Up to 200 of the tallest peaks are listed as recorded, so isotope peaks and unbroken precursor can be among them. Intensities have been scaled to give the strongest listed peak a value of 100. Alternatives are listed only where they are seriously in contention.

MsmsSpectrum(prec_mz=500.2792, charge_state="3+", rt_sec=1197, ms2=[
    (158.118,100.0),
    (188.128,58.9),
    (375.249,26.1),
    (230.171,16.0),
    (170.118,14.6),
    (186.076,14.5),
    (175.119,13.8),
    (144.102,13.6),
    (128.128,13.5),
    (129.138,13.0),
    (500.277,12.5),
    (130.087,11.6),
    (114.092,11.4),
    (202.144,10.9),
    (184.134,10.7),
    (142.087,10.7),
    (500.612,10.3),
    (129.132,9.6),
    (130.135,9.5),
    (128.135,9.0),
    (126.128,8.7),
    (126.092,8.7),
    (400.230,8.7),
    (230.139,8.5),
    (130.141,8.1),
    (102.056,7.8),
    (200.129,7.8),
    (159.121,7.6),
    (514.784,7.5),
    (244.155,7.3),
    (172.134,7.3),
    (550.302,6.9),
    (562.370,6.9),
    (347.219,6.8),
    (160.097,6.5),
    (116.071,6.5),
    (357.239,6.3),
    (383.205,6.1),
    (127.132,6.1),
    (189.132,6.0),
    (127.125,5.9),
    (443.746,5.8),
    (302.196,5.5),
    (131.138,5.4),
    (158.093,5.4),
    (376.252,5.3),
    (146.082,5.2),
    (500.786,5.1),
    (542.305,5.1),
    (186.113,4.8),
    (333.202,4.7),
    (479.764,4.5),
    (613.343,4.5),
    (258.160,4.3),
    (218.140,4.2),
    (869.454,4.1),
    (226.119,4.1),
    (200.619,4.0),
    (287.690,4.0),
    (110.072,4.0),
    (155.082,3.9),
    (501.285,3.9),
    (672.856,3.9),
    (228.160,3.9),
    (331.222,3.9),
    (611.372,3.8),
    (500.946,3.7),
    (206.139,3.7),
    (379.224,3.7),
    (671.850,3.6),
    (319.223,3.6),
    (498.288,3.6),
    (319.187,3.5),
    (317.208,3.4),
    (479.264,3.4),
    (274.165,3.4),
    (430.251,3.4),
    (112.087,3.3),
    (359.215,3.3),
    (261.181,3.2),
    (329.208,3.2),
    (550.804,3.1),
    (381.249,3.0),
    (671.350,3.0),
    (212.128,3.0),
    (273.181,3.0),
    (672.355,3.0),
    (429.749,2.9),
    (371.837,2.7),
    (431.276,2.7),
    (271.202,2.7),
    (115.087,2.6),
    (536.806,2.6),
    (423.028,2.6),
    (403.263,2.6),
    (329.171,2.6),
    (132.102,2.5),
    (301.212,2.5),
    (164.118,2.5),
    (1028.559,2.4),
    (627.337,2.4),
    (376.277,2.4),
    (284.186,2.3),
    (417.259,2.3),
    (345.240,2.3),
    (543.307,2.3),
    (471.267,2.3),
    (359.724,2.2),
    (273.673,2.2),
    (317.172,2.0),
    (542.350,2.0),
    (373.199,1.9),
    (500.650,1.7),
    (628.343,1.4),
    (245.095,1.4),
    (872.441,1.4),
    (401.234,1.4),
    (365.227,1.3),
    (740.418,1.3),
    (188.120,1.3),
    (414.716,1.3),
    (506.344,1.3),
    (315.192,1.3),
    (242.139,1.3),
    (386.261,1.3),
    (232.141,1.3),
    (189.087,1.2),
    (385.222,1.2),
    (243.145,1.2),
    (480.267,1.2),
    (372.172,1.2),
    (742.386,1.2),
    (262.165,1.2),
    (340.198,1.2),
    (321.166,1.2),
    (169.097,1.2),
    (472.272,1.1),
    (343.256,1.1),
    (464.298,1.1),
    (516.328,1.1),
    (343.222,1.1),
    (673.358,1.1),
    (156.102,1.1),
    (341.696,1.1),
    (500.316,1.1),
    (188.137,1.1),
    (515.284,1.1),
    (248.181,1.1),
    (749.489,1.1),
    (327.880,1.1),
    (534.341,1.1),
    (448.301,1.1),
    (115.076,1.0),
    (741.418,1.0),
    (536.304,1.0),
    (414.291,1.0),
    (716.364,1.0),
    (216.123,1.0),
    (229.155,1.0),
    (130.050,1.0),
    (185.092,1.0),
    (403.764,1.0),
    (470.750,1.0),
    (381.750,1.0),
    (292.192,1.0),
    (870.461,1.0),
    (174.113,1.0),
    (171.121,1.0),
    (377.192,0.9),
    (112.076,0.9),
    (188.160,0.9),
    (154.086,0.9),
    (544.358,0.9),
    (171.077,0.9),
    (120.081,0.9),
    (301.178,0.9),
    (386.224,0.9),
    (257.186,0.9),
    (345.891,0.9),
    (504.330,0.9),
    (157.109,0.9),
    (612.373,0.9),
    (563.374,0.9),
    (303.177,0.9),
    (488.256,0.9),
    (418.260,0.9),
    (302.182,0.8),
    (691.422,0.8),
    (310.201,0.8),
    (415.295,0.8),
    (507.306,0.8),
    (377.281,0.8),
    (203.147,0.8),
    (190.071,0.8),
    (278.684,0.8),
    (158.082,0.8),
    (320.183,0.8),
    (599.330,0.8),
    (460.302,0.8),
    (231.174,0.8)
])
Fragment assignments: y1 +R 175.119; y3 +GA 303.177; y4 +P 400.230; y4 2+ 200.619; y5 +A 471.267; y6 +A 542.305; y7 +A 613.343; y8 +E 742.386; b1 +[TMT6plex]-E 359.215; b2 2+ +R 258.160; b4 2+ +LE 379.224; b5 2+ +E 443.746; b6 2+ +A 479.264; b7 +A 1028.559; b7 2+ 514.784; b8 2+ +A 550.302; b10 2+ +PG 627.337; y1-H2O 157.109; y1-NH3 158.093; y4-NH3 383.205; b2-NH3 498.288; b3-NH3 611.372; b4-NH3 740.418; b5-NH3 869.454; b6-NH3 2+ 470.750; a1 331.222; prec 3+ 500.277; imm(E) 102.056; imm(R-NH3) 112.087; cleaved tag 230.171; reporter ion 126.128; reporter ion 127.125; reporter ion 127.132; reporter ion 128.128; reporter ion 128.135; reporter ion 129.132; reporter ion 129.138; reporter ion 130.135; reporter ion 130.141; reporter ion 131.138; cleaved tag M+1 231.174; y4 M+1 401.234; y5 M+1 472.272; prec 3+ M+1 500.612; prec 3+ M+2 500.946; prec 3+ M+3 501.285; b7 2+ M+1 515.284; y6 M+1 543.307; b8 2+ M+1 550.804; b3-NH3 M+1 612.373; b4-NH3 M+1 741.418; b5-NH3 M+1 870.461
Potential peptides:
1) [TMT6plex]-ERLEEAAAPGAR	0.99
Mods: a TMT 6/10/11-plex tag on the N-terminus; Precursor error: +3.7 ppm; From protein: Exocyst complex component 3-like 2 (Exoc3l2, D3YUP5); Location: 284-295; Taxon: Mus musculus

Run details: Organism(s): Mus musculus. Experimental condition: strain: C57BL/6 background; material: tibialis anterior muscle; health: mixed: healthy and Duchenne muscular dystrophy models; time: 16 weeks of age; multiplexed genotypes: wild type, mdx, mdx52 (3 mice each); fraction: IEF fraction 61. Proteins were proteolysed with trypsin. Which instrument and fragmentation? Q Exactive and HCD.